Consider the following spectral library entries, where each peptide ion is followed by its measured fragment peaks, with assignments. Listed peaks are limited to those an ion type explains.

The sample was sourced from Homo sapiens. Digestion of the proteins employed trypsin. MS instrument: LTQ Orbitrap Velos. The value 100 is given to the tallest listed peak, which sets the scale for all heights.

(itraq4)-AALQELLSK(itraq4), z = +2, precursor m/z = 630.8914
[173.128, 3.6][internal LS-CO] [188.151, 15.4][a1+] [201.124, 5.6][internal LS] [216.146, 27.0][b1+] [242.150, 5.2][internal LQ] [243.133, 3.9][internal EL] [258.109, 13.2][internal QE] [259.189, 10.6][a2+] [287.184, 50.1][b2+] [291.215, 100.0][y1+]
[360.237, 4.1][y2-H2O+] [371.195, 11.8][internal LQE] [372.274, 26.6][a3+] [378.247, 72.9][y2+] [400.268, 35.0][b3+] [491.332, 29.1][y3+] [500.331, 3.6][a4+] [528.326, 18.2][b4+] [604.417, 20.3][y4+] [657.369, 22.8][b5+]
[715.451, 6.9][y5-H2O+] [733.458, 9.9][y5+] [770.460, 7.6][b6+] [844.493, 8.3][y6-NH3+] [861.513, 4.3][y6+]
Certainty: 0.99

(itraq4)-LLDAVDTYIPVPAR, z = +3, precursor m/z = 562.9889
[136.076, 45.1][Y immonium] [175.119, 20.6][y1+] [258.194, 6.9][b1+] [326.182, 15.0][y3-NH3+] [343.210, 23.8][y3+] [486.304, 14.1][b3+] [539.330, 100.0][y5+] [557.341, 30.7][b4+] [656.401, 18.0][b5+] [771.441, 20.4][b6+]
[854.481, 15.9][b7-H2O+] [872.471, 7.0][b7+]
Certainty: 0.99

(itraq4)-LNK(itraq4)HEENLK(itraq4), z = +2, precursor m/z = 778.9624
[110.071, 6.8][H immonium] [145.108, 53.5][tag ion] [230.198, 6.9][a1+] [258.193, 8.9][b1+] [267.108, 7.4][internal HE] [291.214, 100.0][y1+] [372.236, 6.9][b2+] [387.247, 8.6][internal NK(itraq4)] [391.250, 4.3][b4++] [404.298, 29.4][y2+]
[410.262, 4.4][internal K(itraq4)H] [455.770, 8.3][b5++] [500.330, 6.4][y3-H2O+] [501.315, 7.0][y3-NH3+] [510.194, 5.9][internal HEEN] [518.342, 21.5][y3+] [520.293, 7.7][b6++] [577.313, 16.0][b7++] [593.344, 5.6][y7++] [616.439, 20.7][a3+]
[629.371, 9.2][y4-H2O+] [641.854, 3.3][y8-NH3++] [644.432, 33.8][b3+] [647.384, 21.1][y4+] [653.343, 6.6][internal NK(itraq4)HE] [753.496, 23.6][a4+] [758.416, 8.9][y5-H2O+] [770.452, 3.4][prec-NH3++] [776.426, 21.4][y5+] [781.490, 19.4][b4+]
[895.478, 6.9][y6-H2O+] [896.450, 7.8][y6-NH3+] [910.536, 9.5][b5+] [913.486, 19.4][y6+] [1153.618, 6.7][b7+] [1266.711, 4.1][b8+] [1282.687, 4.3][y8-NH3+]
Certainty: 0.99